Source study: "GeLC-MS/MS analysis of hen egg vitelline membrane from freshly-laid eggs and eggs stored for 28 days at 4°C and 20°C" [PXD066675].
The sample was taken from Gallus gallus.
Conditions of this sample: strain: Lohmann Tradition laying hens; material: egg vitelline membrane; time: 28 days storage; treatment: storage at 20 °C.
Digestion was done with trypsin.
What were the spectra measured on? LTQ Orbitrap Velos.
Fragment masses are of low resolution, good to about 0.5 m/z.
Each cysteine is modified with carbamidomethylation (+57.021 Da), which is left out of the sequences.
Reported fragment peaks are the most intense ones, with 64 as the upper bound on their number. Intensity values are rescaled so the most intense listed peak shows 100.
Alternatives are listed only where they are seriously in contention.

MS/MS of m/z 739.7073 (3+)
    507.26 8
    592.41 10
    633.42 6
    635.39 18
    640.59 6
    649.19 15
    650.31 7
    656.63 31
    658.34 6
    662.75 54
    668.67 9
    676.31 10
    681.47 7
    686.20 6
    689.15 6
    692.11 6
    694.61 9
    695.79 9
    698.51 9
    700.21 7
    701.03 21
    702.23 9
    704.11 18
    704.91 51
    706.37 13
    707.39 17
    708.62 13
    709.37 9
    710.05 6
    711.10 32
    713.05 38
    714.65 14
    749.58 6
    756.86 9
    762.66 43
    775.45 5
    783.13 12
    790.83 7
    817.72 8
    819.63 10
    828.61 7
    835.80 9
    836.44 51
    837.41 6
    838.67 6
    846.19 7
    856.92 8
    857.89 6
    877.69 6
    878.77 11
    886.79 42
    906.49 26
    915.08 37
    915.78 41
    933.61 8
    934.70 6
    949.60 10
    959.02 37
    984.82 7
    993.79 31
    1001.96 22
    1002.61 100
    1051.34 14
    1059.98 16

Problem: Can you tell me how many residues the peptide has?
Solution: Number of residues: 20.

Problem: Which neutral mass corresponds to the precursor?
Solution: Applying (m/z − 1.00728) × 3 yields 2216.100 Da.

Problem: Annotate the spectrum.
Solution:
y14++: 836.44
y13++: 762.66
y15++: 886.79
y12++: 713.05
y16++: 915.08
y18++: 1001.96
y5+: 635.39
y19++: 1059.98
y11++: 649.19
y6+: 706.37
b15-H2O++: 783.13
y10++: 592.41
y7+: 819.63
b7-H2O+: 676.31
y18+++: 668.67
b14++: 756.86
y4+: 507.26
b8-H2O+: 775.45

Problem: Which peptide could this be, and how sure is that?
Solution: {"VDSSGTFVQLHLNLAQTACR": "confident"}

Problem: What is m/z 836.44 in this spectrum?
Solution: That's y14++ at m/z 836.44, in other words the last 14 residues (FVQLHLNLAQTACR), charge 2+.

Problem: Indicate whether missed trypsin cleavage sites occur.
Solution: No site was missed.

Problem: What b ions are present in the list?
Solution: b14.